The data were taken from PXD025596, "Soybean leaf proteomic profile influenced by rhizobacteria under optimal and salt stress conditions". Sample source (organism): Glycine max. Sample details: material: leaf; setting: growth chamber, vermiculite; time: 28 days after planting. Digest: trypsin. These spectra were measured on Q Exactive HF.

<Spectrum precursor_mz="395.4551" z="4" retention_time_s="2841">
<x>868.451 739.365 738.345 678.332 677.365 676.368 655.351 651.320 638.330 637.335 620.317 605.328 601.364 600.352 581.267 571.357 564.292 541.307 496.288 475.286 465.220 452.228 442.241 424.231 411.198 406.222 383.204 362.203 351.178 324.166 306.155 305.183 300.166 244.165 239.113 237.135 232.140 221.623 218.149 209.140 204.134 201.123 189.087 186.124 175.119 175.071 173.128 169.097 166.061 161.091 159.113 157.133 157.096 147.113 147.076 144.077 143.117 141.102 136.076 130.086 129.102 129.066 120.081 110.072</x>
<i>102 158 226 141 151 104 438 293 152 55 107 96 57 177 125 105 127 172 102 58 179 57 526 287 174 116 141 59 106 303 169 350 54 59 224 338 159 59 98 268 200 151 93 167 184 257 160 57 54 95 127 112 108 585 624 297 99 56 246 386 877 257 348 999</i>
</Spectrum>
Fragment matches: 147.113 (y1+); 204.134 (y2+); 305.183 (y3+); 442.241 (y4+); 221.623 (y4++); 541.307 (y5+); 655.351 (y6+); 406.222 (y8++); 175.071 (b2+); 129.102 (y1-H2O+); 130.086 (y1-NH3+); 186.124 (y2-H2O+); 424.231 (y4-H2O+); 637.335 (y6-H2O+); 638.330 (y6-NH3+); 147.076 (a2+); 157.096 (internal VG); 209.140 (internal VH-CO); 237.135 (internal VH); 239.113 (internal HT); 306.155 (internal SVH-H2O); 324.166 (internal SVH); 351.178 (internal NVH); 411.198 (internal SSVH); 452.228 (internal NVHT); 110.072 (imm H)
Possible peptides:
1. SSSVHVGGGGVNVHTGK: 0.99
Monoisotopic mass: 1577.7910 Da
Mass error: +0.2 ppm
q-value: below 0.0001
Precursor neutral mass: 1577.791 Da